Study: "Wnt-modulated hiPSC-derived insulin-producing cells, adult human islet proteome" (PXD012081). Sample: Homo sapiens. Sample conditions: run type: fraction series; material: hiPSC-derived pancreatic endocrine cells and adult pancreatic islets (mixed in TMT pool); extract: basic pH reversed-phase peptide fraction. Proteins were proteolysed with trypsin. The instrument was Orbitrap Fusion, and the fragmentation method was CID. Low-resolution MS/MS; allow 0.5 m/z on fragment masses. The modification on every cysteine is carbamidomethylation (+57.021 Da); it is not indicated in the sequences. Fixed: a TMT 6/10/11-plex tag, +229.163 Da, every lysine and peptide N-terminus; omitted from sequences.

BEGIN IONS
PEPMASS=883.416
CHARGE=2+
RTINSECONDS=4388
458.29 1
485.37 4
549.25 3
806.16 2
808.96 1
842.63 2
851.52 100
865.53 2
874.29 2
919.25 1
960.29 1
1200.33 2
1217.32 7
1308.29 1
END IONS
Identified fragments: 806.16 is y7 | 1217.32 is y11 | 549.25 is b3 | 960.29 is b7
Matches:
1. GM[Oxidation]DQGLLGMCPGER (highly likely)
Molecular formula: C68[13C]4H121N20[15N]O24S3
Calculated monoisotopic mass: 1764.8160 Da
Explained intensity: 10%
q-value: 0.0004
Protein match: Peptidyl-prolyl cis-trans isomerase FKBP10 (FKBP10, Q96AY3)
Location: 213-226
Taxon: Homo sapiens
Residues whose order the peaks leave open: G1-D3, Q4-L7, G8-R14